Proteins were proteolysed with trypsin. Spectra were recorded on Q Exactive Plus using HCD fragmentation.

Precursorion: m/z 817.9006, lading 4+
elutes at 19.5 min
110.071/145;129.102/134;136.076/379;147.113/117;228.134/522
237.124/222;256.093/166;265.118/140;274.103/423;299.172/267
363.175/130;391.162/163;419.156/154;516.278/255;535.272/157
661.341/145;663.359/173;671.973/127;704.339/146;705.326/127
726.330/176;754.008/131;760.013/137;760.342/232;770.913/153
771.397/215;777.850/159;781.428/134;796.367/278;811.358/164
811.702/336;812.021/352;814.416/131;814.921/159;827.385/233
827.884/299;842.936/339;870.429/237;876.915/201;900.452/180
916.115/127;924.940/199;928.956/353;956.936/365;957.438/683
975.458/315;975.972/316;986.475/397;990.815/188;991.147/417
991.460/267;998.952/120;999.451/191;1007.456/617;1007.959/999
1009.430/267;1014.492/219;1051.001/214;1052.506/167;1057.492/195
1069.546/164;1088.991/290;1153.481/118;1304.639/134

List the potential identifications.
LNAPQHPPVDVEDGDGSSQSSSALVHKPSANK 99%

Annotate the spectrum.
110.071 imm(H)
129.102 y1-H2O
147.113 y1
228.134 b2
299.172 b3
363.175 internal PQH
516.278 y5
535.272 b10++
661.341 b6
663.359 y13++
770.913 y15++
781.428 y7
814.416 y16++
814.921 y16++ 13C
842.936 y17++
900.452 y18++
928.956 y19++
986.475 y20++
990.815 y29+++
991.147 y29+++ 13C
1007.456 b20-NH3++
1007.959 b20-NH3++ 13C
1014.492 y30+++
1051.001 y21++
1052.506 y31+++
1069.546 b10
1304.639 y26++